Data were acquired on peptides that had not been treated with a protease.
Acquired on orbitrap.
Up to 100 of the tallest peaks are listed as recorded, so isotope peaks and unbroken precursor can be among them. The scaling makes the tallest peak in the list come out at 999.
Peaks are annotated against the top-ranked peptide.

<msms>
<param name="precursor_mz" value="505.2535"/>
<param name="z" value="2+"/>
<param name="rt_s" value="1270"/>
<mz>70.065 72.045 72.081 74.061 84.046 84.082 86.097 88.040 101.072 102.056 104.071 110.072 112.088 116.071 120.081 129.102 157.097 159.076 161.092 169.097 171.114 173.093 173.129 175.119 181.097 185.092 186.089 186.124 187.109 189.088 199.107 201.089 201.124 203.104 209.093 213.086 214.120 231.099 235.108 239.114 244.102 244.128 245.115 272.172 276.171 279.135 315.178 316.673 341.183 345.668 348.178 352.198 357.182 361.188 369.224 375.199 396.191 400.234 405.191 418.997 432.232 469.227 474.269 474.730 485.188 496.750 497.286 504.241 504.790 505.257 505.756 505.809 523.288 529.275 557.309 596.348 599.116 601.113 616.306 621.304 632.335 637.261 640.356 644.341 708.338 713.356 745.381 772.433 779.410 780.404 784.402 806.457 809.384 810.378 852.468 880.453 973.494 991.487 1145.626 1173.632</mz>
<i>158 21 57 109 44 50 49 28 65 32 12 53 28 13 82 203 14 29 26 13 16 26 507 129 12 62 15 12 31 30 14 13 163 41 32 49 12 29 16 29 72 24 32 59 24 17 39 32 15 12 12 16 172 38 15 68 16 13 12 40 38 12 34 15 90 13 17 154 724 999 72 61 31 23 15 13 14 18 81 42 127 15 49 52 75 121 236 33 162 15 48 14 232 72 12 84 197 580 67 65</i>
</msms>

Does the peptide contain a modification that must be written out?
Yes. Present: oxidation on M5.

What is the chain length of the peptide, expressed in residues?
Residues: 9.

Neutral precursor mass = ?
Taking the proton mass 1.00728 off the m/z and then multiplying by 2 gives 1008.492 Da.

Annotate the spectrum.
y1 175.119 | y2 272.172 | y4 474.269 | y5 621.304 | y6 708.338 | y7 809.384 | b2 201.124 | y5-CH4SO 557.309 | y6-CH4SO 644.341 | y6-H2O²⁺ 345.668 | y7-CH4SO 745.381 | y7-H2O²⁺ 396.191 | a1 74.061 | a2 173.129 | precursor²⁺ 505.257 | imm. P 70.065 | imm. V 72.081 | imm. R-NH3 112.088 | precursor²⁺+i 505.756

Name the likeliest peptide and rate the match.
TVTSM(+15.99)TTPR
Estimated probability: 0.99

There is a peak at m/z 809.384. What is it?
The annotation at m/z 809.384 is y7, which stands for the last 7 residues (TSMTTPR), charge 1+.

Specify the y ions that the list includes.
y1, y2, y4, y5, y6 and y7.